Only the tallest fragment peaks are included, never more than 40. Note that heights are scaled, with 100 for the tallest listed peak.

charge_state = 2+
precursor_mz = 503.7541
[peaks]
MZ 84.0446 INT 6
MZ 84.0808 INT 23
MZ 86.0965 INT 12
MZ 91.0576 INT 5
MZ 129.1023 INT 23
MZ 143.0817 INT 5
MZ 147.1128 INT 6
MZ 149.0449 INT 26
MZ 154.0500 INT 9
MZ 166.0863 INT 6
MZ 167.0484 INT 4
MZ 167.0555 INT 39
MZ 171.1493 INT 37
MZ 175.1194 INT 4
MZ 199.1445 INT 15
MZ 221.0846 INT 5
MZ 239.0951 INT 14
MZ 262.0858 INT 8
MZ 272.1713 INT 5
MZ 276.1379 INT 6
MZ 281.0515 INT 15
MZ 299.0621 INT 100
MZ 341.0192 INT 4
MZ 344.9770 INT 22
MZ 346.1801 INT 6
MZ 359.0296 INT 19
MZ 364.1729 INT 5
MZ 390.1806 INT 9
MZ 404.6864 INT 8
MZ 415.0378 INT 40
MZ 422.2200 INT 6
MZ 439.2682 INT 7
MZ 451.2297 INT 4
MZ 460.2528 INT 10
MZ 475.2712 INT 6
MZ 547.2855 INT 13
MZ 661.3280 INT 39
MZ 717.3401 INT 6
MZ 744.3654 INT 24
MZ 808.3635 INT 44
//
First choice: VVM(ox)NSTSPR (confidence 99%)
Mods: oxidation on M3
Precursor mass error: +2.3 ppm
Bond coverage: 6 of 8
Observed mass: 1005.494 Da
Residues the ladder does not order: T6-S7
Peak assignments: {"a2+": 171.1493, "y1+": 175.1194, "b2+": 199.1445, "y2+": 272.1713, "b3+": 346.1801, "y7++": 404.6864, "y4+": 460.2528, "y5+": 547.2855, "y6+": 661.3280, "y7-CH4SO+": 744.3654, "y7+": 808.3635}

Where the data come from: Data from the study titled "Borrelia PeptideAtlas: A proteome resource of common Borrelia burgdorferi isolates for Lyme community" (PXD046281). The sample comes from Borreliella burgdorferi. The sample: run type: fraction series; strain: B31-5A4; extract: total proteome, high pH reversed-phase fractionation; fraction: fraction 14.